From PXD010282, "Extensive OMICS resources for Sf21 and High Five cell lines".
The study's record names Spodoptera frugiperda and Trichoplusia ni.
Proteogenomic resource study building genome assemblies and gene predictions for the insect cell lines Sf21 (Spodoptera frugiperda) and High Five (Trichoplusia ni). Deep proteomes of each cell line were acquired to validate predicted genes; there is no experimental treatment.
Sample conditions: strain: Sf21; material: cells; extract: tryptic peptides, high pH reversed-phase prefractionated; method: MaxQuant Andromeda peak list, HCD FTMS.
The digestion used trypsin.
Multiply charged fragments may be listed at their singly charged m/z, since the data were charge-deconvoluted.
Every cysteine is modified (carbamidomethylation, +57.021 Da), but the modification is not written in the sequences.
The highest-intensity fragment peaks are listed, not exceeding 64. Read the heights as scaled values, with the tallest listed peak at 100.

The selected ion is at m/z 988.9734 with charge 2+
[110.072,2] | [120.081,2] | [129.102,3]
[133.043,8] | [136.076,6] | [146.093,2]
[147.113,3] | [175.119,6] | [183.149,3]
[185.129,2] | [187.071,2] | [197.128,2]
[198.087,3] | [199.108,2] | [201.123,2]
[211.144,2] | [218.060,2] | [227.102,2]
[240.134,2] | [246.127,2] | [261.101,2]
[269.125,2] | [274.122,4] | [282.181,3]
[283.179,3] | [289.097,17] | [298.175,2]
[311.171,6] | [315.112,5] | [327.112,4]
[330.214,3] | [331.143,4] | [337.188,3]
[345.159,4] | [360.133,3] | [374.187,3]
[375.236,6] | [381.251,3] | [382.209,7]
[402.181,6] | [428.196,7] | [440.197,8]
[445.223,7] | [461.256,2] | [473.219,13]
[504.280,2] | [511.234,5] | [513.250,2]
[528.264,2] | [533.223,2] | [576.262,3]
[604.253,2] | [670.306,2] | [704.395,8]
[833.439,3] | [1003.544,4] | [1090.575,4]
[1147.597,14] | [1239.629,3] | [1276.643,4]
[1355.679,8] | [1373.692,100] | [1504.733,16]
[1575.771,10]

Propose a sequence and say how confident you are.
AGCLAMPEGSGLESLESLR (99%)

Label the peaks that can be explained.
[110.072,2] none | [120.081,2] none | [129.102,3] none
[133.043,8] imm(C(cam)) | [136.076,6] none | [146.093,2] none
[147.113,3] none | [175.119,6] y1 | [183.149,3] none
[185.129,2] int LA | [187.071,2] int EG | [197.128,2] none
[198.087,3] none | [199.108,2] int PE-CO | [201.123,2] int SL
[211.144,2] none | [218.060,2] int GC | [227.102,2] int PE
[240.134,2] none | [246.127,2] int CL-CO | [261.101,2] a3
[269.125,2] none | [274.122,4] int CL | [282.181,3] none
[283.179,3] none | [289.097,17] b3 | [298.175,2] none
[311.171,6] none | [315.112,5] none | [327.112,4] none
[330.214,3] none | [331.143,4] int GCL | [337.188,3] none
[345.159,4] int CLA | [360.133,3] none | [374.187,3] a4
[375.236,6] y3 | [381.251,3] none | [382.209,7] none
[402.181,6] b4 | [428.196,7] none | [440.197,8] none
[445.223,7] a5 | [461.256,2] none | [473.219,13] b5
[504.280,2] y4 | [511.234,5] none | [513.250,2] none
[528.264,2] none | [533.223,2] none | [576.262,3] a6
[604.253,2] b6 | [670.306,2] none | [704.395,8] y6
[833.439,3] y7 | [1003.544,4] y9 | [1090.575,4] y10
[1147.597,14] y11 | [1239.629,3] none | [1276.643,4] y12
[1355.679,8] y13-H2O | [1373.692,100] y13 | [1504.733,16] y14
[1575.771,10] y15

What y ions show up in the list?
y1, y3, y4, y6, y7, y9, y10, y11, y12, y13, y14 and y15.